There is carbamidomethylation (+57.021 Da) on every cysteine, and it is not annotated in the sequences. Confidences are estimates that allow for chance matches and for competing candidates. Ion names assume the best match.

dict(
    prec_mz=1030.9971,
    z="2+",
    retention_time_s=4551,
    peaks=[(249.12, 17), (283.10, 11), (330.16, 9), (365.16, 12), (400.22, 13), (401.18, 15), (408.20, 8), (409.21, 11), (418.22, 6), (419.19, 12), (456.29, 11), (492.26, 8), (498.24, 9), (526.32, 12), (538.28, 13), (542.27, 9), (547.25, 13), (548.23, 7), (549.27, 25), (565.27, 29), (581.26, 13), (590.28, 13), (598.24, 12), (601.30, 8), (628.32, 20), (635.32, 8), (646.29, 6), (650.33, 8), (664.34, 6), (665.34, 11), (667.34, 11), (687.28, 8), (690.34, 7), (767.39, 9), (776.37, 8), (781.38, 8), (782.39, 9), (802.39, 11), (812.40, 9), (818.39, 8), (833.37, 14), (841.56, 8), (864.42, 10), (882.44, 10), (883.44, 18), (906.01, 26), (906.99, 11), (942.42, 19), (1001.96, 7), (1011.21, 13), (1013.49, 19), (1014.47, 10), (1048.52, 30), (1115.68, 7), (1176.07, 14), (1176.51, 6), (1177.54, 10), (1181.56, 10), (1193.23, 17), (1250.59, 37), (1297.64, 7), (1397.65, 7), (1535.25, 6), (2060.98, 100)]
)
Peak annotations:
549.27,y5
650.33,y6
1048.52,y10
590.28,y11^2
1250.59,y12
1397.65,y13
565.27,b5
664.34,b6
882.44,b8
1013.49,b9
1297.64,b12
400.22,y4-H2O
690.34,y13-H2O^2
547.25,b5-H2O
548.23,b5-NH3
864.42,b8-H2O
Top hit: TTSQFVFAMGLNNTMVDGK [0.99]
Precursor mass error: +4.3 ppm; Intensity explained: 28%; Backbone bonds with an ion: 8 of 18; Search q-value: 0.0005; Source protein: Outer membrane protein beta-barrel domain-containing protein (Fjoh_1789, A5FIZ8)

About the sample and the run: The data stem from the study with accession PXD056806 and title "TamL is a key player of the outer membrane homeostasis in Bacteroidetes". Biological source: Flavobacterium johnsoniae. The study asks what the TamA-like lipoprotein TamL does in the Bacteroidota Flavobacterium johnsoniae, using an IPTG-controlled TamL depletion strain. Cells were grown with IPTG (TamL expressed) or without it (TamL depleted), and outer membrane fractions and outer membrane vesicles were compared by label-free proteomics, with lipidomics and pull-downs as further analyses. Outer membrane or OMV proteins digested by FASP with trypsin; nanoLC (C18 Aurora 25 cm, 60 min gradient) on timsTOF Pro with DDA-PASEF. Sample conditions: medium: CYE medium. The peptides come from proteins digested with trypsin. Mass spectrometer used: timsTOF Pro.